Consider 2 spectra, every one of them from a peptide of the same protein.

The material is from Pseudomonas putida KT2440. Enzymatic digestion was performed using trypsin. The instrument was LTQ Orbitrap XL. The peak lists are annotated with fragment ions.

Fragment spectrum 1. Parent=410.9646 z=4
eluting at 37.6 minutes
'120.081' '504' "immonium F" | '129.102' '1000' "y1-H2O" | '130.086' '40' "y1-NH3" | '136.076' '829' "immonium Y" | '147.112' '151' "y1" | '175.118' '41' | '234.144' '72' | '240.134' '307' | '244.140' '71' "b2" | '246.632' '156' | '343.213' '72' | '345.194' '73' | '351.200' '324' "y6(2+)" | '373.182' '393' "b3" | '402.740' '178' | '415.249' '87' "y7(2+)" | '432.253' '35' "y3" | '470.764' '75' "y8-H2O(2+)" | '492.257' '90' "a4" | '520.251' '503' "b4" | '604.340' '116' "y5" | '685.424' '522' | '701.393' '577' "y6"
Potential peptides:
- SREFYEKPTAERK (secure, 99%)

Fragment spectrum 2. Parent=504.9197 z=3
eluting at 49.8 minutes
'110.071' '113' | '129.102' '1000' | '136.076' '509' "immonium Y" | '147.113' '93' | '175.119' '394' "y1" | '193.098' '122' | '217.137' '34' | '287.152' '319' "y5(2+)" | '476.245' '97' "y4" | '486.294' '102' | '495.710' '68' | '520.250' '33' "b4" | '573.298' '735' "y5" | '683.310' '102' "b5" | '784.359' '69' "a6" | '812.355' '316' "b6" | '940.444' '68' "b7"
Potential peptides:
- SREFYEKPTAER (secure, 99%)

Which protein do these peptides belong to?
Small ribosomal subunit protein bS21 (rpsU, P0A165).

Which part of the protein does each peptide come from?
SREFYEKPTAER (34-45), SREFYEKPTAERK (34-46).

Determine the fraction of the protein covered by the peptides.
Out of 71 residues, 13; that is 18%.